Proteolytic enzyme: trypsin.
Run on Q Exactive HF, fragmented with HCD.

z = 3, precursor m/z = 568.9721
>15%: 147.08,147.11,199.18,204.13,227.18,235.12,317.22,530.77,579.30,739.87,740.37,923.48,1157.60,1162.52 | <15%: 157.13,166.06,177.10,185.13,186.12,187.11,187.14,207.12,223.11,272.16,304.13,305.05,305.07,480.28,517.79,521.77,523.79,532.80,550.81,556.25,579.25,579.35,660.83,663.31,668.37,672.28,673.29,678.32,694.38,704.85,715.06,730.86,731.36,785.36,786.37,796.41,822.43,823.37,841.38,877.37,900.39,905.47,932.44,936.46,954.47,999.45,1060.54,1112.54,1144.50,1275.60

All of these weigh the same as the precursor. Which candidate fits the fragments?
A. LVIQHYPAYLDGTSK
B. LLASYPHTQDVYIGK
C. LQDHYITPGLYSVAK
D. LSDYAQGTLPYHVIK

LLASYPHTQDVYIGK (B). Counting the matched b and y ions gives 2 for A, 15 for B, 3 for C and 3 for D.

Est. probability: 99%
Identified fragments:
  199.18 a2
  204.13 y2
  579.30 y10++
  227.18 b2
  235.12 int(PH)
  1157.60 y10
  923.48 y8
  740.37 y13++ isotope
  739.87 y13++
  530.77 y9++
  317.22 y3
  147.11 y1
  186.12 y2-H2O
  1060.54 y9
  480.28 y4
  678.32 int(PHTQDV)
  521.77 y9-H2O++
  579.35 y5
  579.25 int(PHTQD)
  731.36 y13-H2O++ isotope
  730.86 y13-H2O++
  207.12 int(PH-CO)
  185.13 int(LA)
  796.41 y14++
  157.13 int(LA-CO)
  272.16 int(LAS)
  905.47 y8-H2O
  660.83 y11++
  187.11 y2-NH3
  694.38 y6